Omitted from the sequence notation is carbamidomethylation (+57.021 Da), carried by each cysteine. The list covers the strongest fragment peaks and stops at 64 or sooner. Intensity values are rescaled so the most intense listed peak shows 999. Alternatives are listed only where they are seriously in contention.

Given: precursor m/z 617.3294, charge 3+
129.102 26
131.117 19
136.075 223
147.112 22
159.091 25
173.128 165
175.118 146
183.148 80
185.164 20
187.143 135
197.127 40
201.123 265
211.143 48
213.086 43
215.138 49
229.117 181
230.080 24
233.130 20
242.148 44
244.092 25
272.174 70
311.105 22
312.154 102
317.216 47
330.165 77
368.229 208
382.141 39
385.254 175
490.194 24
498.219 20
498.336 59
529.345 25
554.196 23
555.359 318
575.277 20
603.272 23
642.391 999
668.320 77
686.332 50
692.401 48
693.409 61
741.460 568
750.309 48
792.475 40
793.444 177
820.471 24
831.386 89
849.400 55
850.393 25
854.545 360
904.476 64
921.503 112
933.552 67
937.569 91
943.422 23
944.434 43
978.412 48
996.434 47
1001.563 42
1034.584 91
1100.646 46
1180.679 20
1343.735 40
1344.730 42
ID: VETIGDAYM(ox)IVSGLPIR
Confidence in the match: 99%
Close rivals: none found
Modified residues: oxidation on M9 | Monoisotopic mass: 1848.9655 Da | Matched intensity: 74% | Bonds covered: 11 of 16 | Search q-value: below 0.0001 | Protein match: Guanylate cyclase (MEDL_20073, A0A8S3RGD5) | Residues: 1480-1496 | Measured neutral mass: 1848.966 Da | Residues the ladder does not order: V1-E2, I4-A7, P15-I16
Matched peaks:
136.08	imm Y
175.12	y1
183.15	int. LP-CO
187.14	int. TI-CO
197.13	int. TI-H2O
201.12	a2
211.14	int. LP
215.14	int. TI
229.12	b2
244.09	int. GDA
311.11	int. YM(ox)
312.15	b3-H2O
330.17	b3
368.23	y3-NH3
382.14	int. AYM(ox)
385.25	y3
498.34	y4
555.36	y5
642.39	y6
668.32	b7-H2O
686.33	b7
741.46	y7
831.39	b8-H2O
849.40	b8
854.55	y8
978.41	b9-H2O
996.43	b9
1100.65	y10-CH4SO
1343.74	y13-CH4SO
1344.73	y13-CH4SO isotope

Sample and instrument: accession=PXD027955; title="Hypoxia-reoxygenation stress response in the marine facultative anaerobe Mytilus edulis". In terms of species, the sample is from Mytilus edulis. Sample details: material: digestive gland mitochondria; extract: phosphoprotein enrichment; treatment: normoxic control. Digestion of the proteins employed trypsin. Acquired on Q Exactive.